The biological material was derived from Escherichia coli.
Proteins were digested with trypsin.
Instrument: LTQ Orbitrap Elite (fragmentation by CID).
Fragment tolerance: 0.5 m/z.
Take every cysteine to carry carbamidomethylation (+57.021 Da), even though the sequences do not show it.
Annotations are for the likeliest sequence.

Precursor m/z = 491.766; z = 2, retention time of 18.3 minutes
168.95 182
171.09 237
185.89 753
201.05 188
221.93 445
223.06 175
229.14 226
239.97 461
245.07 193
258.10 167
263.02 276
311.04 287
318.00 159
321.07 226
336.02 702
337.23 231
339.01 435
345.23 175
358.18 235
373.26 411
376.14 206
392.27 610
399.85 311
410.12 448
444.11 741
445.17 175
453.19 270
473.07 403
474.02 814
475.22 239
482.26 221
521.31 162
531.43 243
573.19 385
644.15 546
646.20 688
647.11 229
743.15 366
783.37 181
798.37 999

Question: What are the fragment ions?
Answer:
mz,ion
373.26,y3+
444.11,y4+
573.19,y5+
644.15,y6+
743.15,y7+
239.97,b2+
339.01,b3+
410.12,b4+
258.10,y2-H2O+
321.07,b3-H2O+
311.04,a3+
445.17,y4+ iso1

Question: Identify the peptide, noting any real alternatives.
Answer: (-17.03)-QKVAEAPEK
Confidence in the match: almost certain, 99%
Other contenders: n/a

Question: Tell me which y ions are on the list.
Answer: y3, y4, y5, y6 and y7.

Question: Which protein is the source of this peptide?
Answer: Mechanosensitive channel MscK (mscK, P77338), residues 93 to 101.

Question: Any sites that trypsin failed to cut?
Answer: Cleavage was missed after K2, for a total of 1.